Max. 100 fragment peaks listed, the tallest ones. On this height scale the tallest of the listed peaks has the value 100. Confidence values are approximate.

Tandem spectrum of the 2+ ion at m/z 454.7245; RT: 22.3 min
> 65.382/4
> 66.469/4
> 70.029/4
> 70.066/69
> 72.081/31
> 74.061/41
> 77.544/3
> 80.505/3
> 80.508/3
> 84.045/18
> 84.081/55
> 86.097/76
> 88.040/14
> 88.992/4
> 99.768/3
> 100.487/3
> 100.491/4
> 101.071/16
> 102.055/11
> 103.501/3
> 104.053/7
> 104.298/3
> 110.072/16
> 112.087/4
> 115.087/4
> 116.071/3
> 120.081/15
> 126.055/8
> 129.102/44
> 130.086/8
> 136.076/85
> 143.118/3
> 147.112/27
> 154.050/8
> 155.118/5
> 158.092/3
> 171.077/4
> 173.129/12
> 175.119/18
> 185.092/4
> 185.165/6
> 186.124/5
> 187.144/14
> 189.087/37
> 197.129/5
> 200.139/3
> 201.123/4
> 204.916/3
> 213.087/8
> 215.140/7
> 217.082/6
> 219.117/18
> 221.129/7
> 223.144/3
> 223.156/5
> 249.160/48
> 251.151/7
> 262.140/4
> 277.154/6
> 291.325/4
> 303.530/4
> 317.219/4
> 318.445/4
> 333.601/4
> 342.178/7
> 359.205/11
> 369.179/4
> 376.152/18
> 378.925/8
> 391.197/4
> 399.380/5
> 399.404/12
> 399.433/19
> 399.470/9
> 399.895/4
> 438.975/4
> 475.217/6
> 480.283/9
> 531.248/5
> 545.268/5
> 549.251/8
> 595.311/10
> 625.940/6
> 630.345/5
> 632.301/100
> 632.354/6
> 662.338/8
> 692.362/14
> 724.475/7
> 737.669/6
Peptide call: SEPDYVAK [fairly high]
Elemental formula: C40H61N9O15
Precursor mass error: +6.3 ppm
Share of listed intensity explained: 40%
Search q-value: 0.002
Observed mass: 907.434 Da
Ions assigned:
ion	m/z
imm Y	136.076
imm P	70.066
imm K-17	84.081
y1-18	129.102
a2	189.087
imm V	72.081
y1	147.112
imm E-18	84.045
int PDY	376.152
y6	692.362
imm D	88.040
imm E	102.055
y5	595.311
y4	480.283
y1-17	130.086
int PDYV	475.217
b2	217.082
y3	317.219
y2-17	201.123
y2-18	200.139

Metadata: In terms of species, the sample is from Schistosoma mansoni. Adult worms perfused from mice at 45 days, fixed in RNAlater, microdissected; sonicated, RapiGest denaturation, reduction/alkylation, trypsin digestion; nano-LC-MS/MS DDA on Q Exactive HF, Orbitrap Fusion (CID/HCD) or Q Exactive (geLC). Sample conditions: material: esophageal fragment; time: adult, 45 days after mouse infection. Proteolytic enzyme: trypsin.